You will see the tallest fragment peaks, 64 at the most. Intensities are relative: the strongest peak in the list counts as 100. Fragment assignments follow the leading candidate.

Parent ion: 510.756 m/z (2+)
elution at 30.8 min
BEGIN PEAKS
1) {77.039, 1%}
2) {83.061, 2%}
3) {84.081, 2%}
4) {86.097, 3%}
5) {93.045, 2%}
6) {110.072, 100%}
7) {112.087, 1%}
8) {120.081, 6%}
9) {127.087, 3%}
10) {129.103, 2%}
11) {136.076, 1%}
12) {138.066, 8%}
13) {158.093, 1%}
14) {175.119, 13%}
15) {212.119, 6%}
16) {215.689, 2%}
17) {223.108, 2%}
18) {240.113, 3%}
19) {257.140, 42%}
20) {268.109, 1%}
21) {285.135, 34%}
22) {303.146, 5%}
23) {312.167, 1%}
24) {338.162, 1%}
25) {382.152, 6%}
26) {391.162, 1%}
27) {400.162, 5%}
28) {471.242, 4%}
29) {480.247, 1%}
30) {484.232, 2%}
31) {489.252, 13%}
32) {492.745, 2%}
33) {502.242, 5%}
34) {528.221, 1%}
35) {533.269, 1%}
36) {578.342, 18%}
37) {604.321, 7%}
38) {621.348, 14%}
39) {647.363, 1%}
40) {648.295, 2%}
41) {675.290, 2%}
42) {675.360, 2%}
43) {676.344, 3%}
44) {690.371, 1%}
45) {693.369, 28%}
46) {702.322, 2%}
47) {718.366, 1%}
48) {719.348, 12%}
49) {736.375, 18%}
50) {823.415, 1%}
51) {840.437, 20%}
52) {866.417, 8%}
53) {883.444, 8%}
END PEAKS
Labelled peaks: [(110.072, "imm. H"), (257.140, "a2+"), (285.135, "b2+"), (736.375, "y6+"), (621.348, "y5+"), (175.119, "y1+"), (719.348, "y6-NH3+"), (866.417, "y7-NH3+"), (883.444, "y7+"), (604.321, "y5-NH3+"), (120.081, "imm. F"), (382.152, "b3-H2O+"), (400.162, "b3+"), (502.242, "p-NH3++"), (675.290, "b6+"), (528.221, "b5+"), (158.093, "y1-NH3+"), (391.162, "internal FDGA"), (112.087, "imm. R-NH3"), (718.366, "y6-H2O+")]
Suggested sequence: HFDGAFK[+43.0058]R [90%]
PTMs: carbamylation on K7
Monoisotopic mass: 1019.4937 Da
Intensity explained: 66%
Cleavages seen: 6 of 7
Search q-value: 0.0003
Observed mass: 1019.497 Da
Order not fixed by the main ion series: G4-A5

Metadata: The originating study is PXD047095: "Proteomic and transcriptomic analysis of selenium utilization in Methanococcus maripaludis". Sample: Methanococcus maripaludis. Proteolysis was carried out with trypsin. Fragmentation was carried out by HCD, with Q Exactive as the instrument.